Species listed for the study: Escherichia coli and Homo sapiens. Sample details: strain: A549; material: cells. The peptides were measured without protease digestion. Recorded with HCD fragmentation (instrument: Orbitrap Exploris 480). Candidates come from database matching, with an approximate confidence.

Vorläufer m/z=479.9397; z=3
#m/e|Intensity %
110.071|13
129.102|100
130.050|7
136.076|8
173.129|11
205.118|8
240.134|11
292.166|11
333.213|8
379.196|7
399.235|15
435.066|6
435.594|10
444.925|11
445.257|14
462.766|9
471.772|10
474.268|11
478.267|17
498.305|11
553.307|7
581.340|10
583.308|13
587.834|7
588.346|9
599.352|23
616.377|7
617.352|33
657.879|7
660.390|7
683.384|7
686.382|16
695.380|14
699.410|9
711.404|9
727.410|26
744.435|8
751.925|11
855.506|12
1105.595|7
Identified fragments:
- y2, 205.118
- y3, 333.213
- y5, 583.308
- y6, 711.404
- b1, 130.050
- b3, 399.235
- b4, 498.305
- b5, 599.352
- b6, 727.410
- b7, 855.506
- b8²⁺, 471.772
- b9, 1105.595
- b9²⁺, 553.307
- b10²⁺, 617.352
- y4-H2O, 478.267
- b5-H2O, 581.340
- b8-H2O²⁺, 462.766
- b11-H2O²⁺, 657.879
- a6, 699.410
- precursor-NH3³⁺, 474.268
- int(YK), 292.166
- int(KSY), 379.196
- imm Y, 136.076
Assignment: [Acetyl]-SIRVTQKSYKVS 99%
Mods: acetylation on the N-terminus
Matched intensity: 52%
Bonds covered: 9 of 11
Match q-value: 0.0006
Protein: Keratin, type II cytoskeletal 8 (KRT8, P05787)
Residues: 2-13
Protein's organism: Homo sapiens
Neutral mass: 1436.797 Da